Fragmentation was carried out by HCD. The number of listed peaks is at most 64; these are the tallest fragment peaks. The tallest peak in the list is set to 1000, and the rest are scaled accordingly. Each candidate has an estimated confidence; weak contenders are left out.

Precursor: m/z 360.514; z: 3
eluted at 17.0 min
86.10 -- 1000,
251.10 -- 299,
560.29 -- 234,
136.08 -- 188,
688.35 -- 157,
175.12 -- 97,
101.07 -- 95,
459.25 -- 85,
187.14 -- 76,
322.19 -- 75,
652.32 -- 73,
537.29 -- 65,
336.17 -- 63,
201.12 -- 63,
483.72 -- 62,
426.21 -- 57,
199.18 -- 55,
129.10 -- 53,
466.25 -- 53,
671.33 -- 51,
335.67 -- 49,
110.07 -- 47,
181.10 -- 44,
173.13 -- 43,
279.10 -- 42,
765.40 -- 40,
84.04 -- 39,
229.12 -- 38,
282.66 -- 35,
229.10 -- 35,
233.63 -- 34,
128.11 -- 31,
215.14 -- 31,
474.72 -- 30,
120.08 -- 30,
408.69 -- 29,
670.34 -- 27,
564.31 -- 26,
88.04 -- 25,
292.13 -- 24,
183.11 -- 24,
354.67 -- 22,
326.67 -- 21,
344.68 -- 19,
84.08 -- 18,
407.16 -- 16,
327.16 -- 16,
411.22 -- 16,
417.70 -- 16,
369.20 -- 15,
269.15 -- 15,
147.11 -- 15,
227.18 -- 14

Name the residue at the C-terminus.
Arginine (R)

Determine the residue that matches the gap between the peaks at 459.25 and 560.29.
Between the peaks lies a gap of 101.04, matching threonine (T), for which the residue mass is 101.05.

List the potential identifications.
IDYQTHFR (prob. 99%)

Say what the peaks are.
imm. Q-NH3 84.04
imm. L/I 86.10
imm. D 88.04
imm. Q 101.07
imm. H 110.07
imm. F 120.08
imm. Y 136.08
y1 175.12
a2 201.12
b2 229.12
DY-CO internal 251.10
DY internal 279.10
YQ internal 292.13
y2 322.19
y5-H2O(2+) 335.67
y5-NH3(2+) 336.17
y5(2+) 344.68
DYQ internal 407.16
y6(2+) 426.21
y3 459.25
y7-H2O(2+) 474.72
y7(2+) 483.72
y4 560.29
y5-H2O 670.34
y5-NH3 671.33
y5 688.35

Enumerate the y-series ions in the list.
y1, y2, y3, y4, y5, y6 and y7.

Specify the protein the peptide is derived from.
Transmembrane emp24 domain-containing protein 7 (TMED7, Q9Y3B3), residues 162 to 169.

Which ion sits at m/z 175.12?
m/z 175.12 is due to y1, that is, the last residue (R), charge 1+.